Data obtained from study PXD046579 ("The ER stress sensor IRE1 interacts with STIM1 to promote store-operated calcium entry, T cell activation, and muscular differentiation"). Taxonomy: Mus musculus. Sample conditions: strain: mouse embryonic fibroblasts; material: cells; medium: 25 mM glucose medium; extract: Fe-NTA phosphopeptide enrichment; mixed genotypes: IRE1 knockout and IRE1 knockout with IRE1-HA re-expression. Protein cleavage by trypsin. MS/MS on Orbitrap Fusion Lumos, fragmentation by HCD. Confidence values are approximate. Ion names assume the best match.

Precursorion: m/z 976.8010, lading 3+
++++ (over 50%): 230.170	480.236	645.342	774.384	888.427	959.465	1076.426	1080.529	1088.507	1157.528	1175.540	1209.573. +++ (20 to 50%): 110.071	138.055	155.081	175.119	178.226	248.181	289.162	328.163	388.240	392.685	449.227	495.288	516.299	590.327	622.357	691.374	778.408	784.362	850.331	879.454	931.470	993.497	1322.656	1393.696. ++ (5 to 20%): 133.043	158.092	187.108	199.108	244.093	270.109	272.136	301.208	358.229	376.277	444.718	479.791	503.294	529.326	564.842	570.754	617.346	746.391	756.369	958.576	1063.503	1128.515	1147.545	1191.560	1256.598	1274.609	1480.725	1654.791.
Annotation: 175.119 [y1], 289.162 [y2], 503.294 [y4], 590.327 [y5], 691.374 [y6], 778.408 [y7], 879.454 [y8], 993.497 [y9], 1080.529 [y10], 1209.573 [y11], 1322.656 [y12], 1393.696 [y13], 1480.725 [y14], 1654.791 [y16], 301.208 [b1], 388.240 [b2], 516.299 [b3], 645.342 [b4], 774.384 [b5], 888.427 [b6], 959.465 [b7], 1088.507 [b8], 1175.540 [b9], 1274.609 [b10], 158.092 [y1-NH3], 272.136 [y2-NH3], 1063.503 [y10-NH3], 1191.560 [y11-H2O], 756.369 [b5-H2O], 1157.528 [b9-H2O], 1256.598 [b10-H2O], 617.346 [a4], 746.391 [a5], 931.470 [a7], 1147.545 [a9], 187.108 [internal SV], 244.093 [internal EN], 230.170 [cleaved tag]
Candidates, best first:
#1 [+229.1629]-ASQEENAESVSSSALESNTSTSTINR (99%)
Mods: a TMT 6/10/11-plex tag on the N-terminus; Elemental formula: C113[13C]4H195N34[15N]O52; Calculated monoisotopic mass: 2927.3795 Da; Precursor mass error: +0.6 ppm; Explained intensity: 66%; Organism: Mus musculus; Stretches of unproven order: T23-I24